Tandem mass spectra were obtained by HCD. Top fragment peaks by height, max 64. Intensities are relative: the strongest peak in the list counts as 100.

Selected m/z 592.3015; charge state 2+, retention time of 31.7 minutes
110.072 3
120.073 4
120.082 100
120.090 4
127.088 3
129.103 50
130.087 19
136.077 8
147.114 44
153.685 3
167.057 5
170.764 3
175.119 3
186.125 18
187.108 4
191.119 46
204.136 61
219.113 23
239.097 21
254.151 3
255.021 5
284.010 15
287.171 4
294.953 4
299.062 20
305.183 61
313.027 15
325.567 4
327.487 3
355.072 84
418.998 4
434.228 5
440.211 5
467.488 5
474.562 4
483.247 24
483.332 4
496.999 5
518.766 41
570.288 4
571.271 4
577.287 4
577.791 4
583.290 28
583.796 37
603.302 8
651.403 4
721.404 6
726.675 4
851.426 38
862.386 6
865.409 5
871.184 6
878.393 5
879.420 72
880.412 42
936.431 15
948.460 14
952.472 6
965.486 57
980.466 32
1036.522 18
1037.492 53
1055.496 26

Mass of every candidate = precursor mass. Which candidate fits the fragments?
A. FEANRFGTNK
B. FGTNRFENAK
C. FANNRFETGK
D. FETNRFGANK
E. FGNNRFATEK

C. The b and y ions that match come to 4 for A, 4 for B, 14 for C, 4 for D and 4 for E.

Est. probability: 99%
Annotated peaks: 120.082 = imm. F, 879.420 = b7, 305.183 = y3, 204.136 = y2, 965.486 = y8, 1037.492 = b9, 129.103 = y1-H2O, 191.119 = a2, 147.114 = y1, 518.766 = y9 2+, 851.426 = a7, 583.796 = p-H2O 2+ iso1, 980.466 = b8, 583.290 = p-H2O 2+, 483.247 = y8 2+, 219.113 = b2, 130.087 = y1-NH3, 1036.522 = y9, 186.125 = y2-H2O, 948.460 = y8-NH3, 603.302 = b5, 952.472 = a8, 862.386 = b7-NH3, 434.228 = y4, 440.211 = b7 2+, 287.171 = y3-H2O, 187.108 = y2-NH3